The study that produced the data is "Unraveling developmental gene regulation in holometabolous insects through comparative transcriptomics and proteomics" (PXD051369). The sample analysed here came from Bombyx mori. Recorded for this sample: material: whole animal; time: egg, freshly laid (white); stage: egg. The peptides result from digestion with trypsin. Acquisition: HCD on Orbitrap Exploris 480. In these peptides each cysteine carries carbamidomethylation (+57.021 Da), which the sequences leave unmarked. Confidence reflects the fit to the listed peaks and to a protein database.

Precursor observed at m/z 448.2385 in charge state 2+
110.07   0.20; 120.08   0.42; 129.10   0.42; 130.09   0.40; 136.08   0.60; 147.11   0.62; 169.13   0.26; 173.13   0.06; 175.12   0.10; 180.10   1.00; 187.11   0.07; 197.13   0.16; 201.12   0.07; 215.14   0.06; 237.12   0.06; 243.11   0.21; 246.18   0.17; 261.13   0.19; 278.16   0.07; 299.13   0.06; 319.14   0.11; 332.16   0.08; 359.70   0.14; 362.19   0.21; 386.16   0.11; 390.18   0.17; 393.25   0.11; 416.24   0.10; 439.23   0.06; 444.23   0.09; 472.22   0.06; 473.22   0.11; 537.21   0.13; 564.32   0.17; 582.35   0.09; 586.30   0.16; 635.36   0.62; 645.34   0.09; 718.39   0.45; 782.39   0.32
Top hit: IM[Oxidation]AGNFVK
ID confidence: 90%
Elemental formula: C40H66N10O11S | Precursor mass error: -1.0 ppm | Backbone bonds with an ion: 6 of 7 | Observed mass: 894.462 Da | Stretches of unproven order: G4-N5
Ions assigned:
110.07   0.20 [unknown]; 120.08   0.42 [imm. F]; 129.10   0.42 [y1-18]; 130.09   0.40 [y1-17]; 136.08   0.60 [unknown]; 147.11   0.62 [y1]; 169.13   0.26 [unknown]; 173.13   0.06 [unknown]; 175.12   0.10 [unknown]; 180.10   1.00 [unknown]; 187.11   0.07 [unknown]; 197.13   0.16 [b2-64]; 201.12   0.07 [unknown]; 215.14   0.06 [unknown]; 237.12   0.06 [unknown]; 243.11   0.21 [int. AGN]; 246.18   0.17 [y2]; 261.13   0.19 [b2]; 278.16   0.07 [unknown]; 299.13   0.06 [unknown]; 319.14   0.11 [int. GNF]; 332.16   0.08 [b3]; 359.70   0.14 [unknown]; 362.19   0.21 [unknown]; 386.16   0.11 [unknown]; 390.18   0.17 [unknown]; 393.25   0.11 [y3]; 416.24   0.10 [parent-64^2]; 439.23   0.06 [parent-18^2]; 444.23   0.09 [unknown]; 472.22   0.06 [unknown]; 473.22   0.11 [unknown]; 537.21   0.13 [unknown]; 564.32   0.17 [y5]; 582.35   0.09 [unknown]; 586.30   0.16 [b6-64]; 635.36   0.62 [y6]; 645.34   0.09 [unknown]; 718.39   0.45 [y7-64]; 782.39   0.32 [y7]